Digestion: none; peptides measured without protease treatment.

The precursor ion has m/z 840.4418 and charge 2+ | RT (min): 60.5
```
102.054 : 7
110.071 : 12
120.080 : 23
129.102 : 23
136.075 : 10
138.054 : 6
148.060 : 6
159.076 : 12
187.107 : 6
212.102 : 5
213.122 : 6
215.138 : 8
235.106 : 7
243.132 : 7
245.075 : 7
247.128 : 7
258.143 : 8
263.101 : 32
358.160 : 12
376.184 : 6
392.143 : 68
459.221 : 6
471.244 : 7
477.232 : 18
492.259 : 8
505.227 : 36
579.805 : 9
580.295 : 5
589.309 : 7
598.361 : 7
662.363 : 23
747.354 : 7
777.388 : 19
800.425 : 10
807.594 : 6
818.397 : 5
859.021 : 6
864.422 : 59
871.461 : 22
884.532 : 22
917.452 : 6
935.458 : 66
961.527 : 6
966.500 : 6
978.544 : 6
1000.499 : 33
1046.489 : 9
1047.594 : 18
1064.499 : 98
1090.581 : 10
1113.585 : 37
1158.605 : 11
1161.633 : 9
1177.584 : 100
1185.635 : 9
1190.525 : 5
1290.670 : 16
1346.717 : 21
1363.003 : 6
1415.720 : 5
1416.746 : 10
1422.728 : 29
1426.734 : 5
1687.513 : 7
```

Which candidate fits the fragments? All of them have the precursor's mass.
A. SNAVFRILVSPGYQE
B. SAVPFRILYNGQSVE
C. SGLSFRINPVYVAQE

B = SAVPFRILYNGQSVE. Series b and y, matched ions: 2 for A, 9 for B and 3 for C.

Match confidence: 99%
Identified fragments:
* 102.054 = immonium E
* 120.080 = immonium F
* 136.075 = immonium Y
* 148.060 = y1
* 159.076 = b2
* 247.128 = y2
* 258.143 = b3
* 884.532 = b8
* 1047.594 = b9
* 1161.633 = b10
* 1346.717 = b12
* 1422.728 = y12
Likely interfering peptide: FDEILEASDGIM(+15.99)VAR, charge 2, m/z 841.41; its peaks: b2 263.101, b3 392.143, y4 492.259, b4 505.227, y6 662.363, b6 747.354, y7 777.388, y8 864.422, y9 935.458, y10 1064.499, y11 1177.584, y12 1290.670